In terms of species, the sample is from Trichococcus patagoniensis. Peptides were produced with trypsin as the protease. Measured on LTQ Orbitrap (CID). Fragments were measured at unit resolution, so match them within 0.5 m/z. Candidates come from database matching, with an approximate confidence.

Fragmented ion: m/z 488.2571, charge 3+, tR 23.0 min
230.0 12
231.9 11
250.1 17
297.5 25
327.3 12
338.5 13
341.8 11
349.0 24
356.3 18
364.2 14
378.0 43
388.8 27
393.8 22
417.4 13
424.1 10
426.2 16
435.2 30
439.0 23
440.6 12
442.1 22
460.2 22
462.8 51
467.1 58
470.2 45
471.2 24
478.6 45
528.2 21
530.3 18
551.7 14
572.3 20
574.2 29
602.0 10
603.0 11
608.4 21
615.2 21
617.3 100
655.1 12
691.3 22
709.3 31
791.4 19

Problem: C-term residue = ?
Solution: Arginine, written R.

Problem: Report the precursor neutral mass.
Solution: Taking the proton mass 1.00728 off the m/z and then multiplying by 3 gives 1461.749 Da.

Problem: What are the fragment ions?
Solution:
b2: 230.0
b3: 327.3
b7^2+: 378.0
y10^2+: 617.3
y5-H2O: 691.3
y5: 709.3

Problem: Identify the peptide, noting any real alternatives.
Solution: TKPAEQVEELYR
Confidence: 95%

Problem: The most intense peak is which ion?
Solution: The ion y10^2+ accounts for m/z 617.3: the last 10 residues (PAEQVEELYR), charge 2+.

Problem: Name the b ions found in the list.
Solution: b2, b3 and b7.